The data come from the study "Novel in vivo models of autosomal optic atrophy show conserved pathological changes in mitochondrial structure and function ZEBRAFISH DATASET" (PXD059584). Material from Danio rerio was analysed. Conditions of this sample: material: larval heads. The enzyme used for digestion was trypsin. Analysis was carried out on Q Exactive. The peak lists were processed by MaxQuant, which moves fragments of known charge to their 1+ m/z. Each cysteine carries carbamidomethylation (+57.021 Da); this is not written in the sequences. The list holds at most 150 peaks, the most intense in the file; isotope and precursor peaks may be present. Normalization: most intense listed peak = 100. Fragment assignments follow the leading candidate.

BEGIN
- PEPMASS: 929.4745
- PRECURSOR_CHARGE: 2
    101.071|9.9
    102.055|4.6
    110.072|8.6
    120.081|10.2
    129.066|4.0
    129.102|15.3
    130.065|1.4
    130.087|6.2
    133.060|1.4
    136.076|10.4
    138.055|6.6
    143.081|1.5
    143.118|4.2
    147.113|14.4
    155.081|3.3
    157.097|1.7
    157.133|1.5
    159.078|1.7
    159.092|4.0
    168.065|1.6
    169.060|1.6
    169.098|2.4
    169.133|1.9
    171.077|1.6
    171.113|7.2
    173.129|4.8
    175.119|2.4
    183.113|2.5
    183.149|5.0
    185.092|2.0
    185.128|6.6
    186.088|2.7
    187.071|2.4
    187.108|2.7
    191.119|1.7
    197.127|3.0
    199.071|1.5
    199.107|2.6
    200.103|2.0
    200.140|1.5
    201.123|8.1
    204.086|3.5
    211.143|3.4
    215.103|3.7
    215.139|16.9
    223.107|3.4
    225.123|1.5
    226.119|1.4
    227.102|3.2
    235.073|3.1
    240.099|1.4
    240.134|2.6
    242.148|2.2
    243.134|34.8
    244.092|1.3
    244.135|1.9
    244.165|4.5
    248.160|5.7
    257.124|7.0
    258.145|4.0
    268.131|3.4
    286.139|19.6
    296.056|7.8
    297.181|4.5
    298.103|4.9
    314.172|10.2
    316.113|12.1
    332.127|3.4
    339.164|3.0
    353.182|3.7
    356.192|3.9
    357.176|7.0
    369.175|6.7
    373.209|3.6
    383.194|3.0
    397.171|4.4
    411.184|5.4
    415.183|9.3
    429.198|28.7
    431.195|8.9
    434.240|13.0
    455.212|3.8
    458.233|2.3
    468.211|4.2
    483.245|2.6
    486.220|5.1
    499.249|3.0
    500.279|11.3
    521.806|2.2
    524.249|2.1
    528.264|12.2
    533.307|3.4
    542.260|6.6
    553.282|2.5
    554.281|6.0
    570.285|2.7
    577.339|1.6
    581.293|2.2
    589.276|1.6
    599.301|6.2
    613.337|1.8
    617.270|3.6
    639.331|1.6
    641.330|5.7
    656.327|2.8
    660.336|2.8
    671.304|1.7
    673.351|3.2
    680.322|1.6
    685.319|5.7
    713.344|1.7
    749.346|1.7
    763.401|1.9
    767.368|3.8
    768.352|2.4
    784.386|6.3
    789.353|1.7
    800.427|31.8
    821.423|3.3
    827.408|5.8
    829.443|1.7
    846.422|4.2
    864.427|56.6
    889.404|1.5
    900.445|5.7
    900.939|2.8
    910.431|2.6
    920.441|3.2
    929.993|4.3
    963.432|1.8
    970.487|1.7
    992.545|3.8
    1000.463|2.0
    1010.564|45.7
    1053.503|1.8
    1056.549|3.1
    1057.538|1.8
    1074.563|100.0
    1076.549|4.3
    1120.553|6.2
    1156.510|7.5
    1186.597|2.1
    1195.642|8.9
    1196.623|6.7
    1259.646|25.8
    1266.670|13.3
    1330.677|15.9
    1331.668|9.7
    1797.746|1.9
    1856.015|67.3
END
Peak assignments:
- y1 +K, 147.113
- y2 +T, 248.160
- y3 +W, 434.240
- y4 +V, 533.307
- y6 +SM[Oxidation], 767.368
- y7 +P, 864.427
- y9 +PL, 1074.563
- y11 +GQ, 1259.646
- y12 +A, 1330.677
- b2 +LE, 243.134
- b3 +A, 314.172
- b4 +D, 429.198
- b5 +V, 528.264
- b6 +A, 599.301
- b7 +G, 656.327
- b8 +Q, 784.386
- y1-H2O, 129.102
- y1-NH3, 130.087
- y7-CH4SO, 800.427
- y7-H2O, 846.422
- y9-CH4SO, 1010.564
- y9-H2O, 1056.549
- y9-NH3, 1057.538
- y11-CH4SO, 1195.642
- b2-H2O, 225.123
- b4-H2O, 411.184
- b6-H2O, 581.293
- a2, 215.139
- AG internal, 129.066
- VA-CO internal, 143.118
- PS-CO internal, 157.097
- VA internal, 171.113
- PL-CO internal, 183.149
- PS internal, 185.092
- GQ internal, 186.088
- AD internal, 187.071
- DV-CO internal, 187.108
- PL internal, 211.143
- DV internal, 215.103
- QP internal, 226.119
- SM[Oxidation] internal, 235.073
- AGQ internal, 257.124
- ADV internal, 286.139
- EAD-H2O internal, 298.103
- EAD internal, 316.113
- PSM[Oxidation] internal, 332.127
- VAGQ internal, 356.192
- ADVA internal, 357.176
- EADV internal, 415.183
- PSM[Oxidation]V internal, 431.195
- PLPSM[Oxidation] internal, 542.260
- PLPSM[Oxidation]V internal, 641.330
- imm(Q), 101.071
- imm(E), 102.055
- imm(W), 159.092
- b2 isotope, 244.135
Rank 1: LEADVAGQPLPSM[Oxidation]VWTK
Confidence in the match: high
Competing matches: none
Backbone bonds with an ion: 13 of 16
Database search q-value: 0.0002
Protein match: Titin isoform X1 (ttn.1, A0AC58GHJ4)
Position in protein: 15804-15820
Order taken from the database: L1-E2, P9-L10, S12-M13